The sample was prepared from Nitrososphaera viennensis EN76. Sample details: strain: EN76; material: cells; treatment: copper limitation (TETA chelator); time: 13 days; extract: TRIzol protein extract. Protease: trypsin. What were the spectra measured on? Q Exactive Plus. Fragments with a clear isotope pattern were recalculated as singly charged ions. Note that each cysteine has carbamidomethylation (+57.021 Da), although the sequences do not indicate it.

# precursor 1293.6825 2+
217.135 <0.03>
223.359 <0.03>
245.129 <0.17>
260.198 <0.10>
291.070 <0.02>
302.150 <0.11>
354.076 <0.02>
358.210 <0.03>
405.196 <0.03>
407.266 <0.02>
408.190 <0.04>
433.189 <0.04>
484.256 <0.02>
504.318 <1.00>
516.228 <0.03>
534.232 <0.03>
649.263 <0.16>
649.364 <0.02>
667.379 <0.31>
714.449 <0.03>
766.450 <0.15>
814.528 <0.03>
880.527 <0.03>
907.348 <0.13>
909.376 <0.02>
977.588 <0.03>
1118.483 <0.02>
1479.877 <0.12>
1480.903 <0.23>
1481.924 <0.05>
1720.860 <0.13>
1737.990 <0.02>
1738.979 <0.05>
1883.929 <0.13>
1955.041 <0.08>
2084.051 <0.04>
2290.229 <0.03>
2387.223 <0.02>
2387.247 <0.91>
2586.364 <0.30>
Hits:
#1 VTPGFMTDEEPLKYVIVYPFIK (confidence 90%)
PTMs: none; Chemical formula: C125H188N24O33S; Explained intensity: 51%; Residues whose order the peaks leave open: V1-D8, P11-I16, I21-K22
Fragment matches:
- y2, 260.198
- internal PGF, 302.150
- y3, 407.266
- internal YPF, 408.190
- internal PGFM, 433.189
- b5-H2O, 484.256
- y4, 504.318
- internal PGFMTD, 649.263
- y5, 667.379
- y6, 766.450
- y12, 1479.877
- y14, 1737.990
- y14 M+1, 1738.979
- p, 2586.364